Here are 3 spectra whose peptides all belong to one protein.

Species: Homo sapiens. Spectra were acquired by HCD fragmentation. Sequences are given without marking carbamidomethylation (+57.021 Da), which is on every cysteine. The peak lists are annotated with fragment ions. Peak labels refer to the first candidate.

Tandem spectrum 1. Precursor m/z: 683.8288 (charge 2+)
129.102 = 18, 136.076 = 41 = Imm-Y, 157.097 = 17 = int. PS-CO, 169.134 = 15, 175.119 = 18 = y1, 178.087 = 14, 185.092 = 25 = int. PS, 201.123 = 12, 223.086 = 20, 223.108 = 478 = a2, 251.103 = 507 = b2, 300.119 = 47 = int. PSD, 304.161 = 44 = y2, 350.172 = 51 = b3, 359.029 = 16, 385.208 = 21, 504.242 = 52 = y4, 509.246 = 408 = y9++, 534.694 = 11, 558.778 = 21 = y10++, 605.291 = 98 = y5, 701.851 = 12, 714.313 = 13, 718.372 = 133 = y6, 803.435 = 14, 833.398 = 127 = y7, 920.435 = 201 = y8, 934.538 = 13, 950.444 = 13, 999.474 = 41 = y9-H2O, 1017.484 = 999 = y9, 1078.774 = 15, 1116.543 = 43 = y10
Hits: {"SYVPSDLTAEER": 0.99}

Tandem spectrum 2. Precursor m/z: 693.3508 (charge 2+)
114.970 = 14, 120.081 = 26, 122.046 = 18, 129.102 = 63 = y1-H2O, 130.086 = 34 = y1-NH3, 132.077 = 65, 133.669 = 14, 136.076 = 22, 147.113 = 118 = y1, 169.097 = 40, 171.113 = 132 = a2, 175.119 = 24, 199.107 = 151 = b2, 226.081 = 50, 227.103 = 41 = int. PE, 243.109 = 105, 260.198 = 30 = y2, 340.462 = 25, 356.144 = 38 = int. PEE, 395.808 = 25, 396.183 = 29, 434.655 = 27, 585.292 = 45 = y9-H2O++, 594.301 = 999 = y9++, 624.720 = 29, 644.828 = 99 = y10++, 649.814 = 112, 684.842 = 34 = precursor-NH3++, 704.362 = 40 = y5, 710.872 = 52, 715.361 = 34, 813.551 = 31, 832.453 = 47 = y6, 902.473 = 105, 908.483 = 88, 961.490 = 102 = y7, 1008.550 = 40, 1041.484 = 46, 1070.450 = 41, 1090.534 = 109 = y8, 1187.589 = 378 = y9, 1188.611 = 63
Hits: {"PTPEEKEEWIK": 0.99}

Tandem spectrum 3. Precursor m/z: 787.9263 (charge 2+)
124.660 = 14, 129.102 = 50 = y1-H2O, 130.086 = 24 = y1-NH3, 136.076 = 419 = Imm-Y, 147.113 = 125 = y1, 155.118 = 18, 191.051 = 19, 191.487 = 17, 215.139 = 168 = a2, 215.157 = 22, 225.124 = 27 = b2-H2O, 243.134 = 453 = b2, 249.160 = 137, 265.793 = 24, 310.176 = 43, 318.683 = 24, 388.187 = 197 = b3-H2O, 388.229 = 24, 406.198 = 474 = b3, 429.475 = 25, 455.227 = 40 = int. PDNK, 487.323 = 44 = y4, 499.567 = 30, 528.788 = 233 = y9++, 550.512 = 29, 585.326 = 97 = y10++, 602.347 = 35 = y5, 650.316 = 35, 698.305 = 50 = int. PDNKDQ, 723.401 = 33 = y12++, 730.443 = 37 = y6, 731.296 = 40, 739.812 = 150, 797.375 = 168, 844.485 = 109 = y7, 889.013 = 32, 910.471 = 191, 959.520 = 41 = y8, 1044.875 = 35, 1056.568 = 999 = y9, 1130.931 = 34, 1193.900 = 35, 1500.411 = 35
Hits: {"ELYIPDNKDQVIK": 0.99}

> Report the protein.
Cytohesin-1 (CYTH1, Q15438).

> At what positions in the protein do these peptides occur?
SYVPSDLTAEER (6-17), ELYIPDNKDQVIK (325-337), PTPEEKEEWIK (360-370).

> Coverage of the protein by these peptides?
36 of 398 amino acid residues (9%).